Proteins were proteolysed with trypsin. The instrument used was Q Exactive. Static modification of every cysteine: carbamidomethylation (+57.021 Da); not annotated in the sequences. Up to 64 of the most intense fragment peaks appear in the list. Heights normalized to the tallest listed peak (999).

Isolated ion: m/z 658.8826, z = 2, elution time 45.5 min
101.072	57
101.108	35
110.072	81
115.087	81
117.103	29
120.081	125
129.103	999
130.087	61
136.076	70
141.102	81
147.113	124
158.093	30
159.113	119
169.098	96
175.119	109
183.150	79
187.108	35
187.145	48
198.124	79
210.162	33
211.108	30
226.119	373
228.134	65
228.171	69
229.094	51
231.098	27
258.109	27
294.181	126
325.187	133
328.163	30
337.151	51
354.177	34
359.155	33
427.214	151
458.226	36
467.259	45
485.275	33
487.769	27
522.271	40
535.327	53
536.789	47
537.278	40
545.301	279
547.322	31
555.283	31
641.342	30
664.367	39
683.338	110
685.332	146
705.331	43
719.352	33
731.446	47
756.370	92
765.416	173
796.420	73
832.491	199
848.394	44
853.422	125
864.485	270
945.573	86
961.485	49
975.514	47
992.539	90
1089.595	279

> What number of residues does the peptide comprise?
It has 11 residues.

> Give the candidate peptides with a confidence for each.
KVPQVTEQIFK
Match probability: 0.99
Lower-ranked matches: none

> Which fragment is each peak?
101.072: immonium Q, 101.108: a_1, 120.081: immonium F, 129.103: y_1-H2O, 130.087: y_1-NH3, 147.113: y_1, 210.162: b_2-H2O, 228.171: b_2, 294.181: y_2, 325.187: int(VPQ), 359.155: int(TEQ), 458.226: int(QVTE), 487.769: y_8-H2O^2, 535.327: y_4, 536.789: y_9-NH3^2, 545.301: y_9^2, 664.367: y_5, 683.338: int(PQVTEQ), 765.416: y_6, 864.485: y_7, 975.514: y_8-NH3, 992.539: y_8, 1089.595: y_9

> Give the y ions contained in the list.
y1, y2, y4, y5, y6, y7, y8 and y9.

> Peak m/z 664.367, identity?
The peak at m/z 664.367 comes from y_5, that is, the last 5 residues (EQIFK), charge 1+.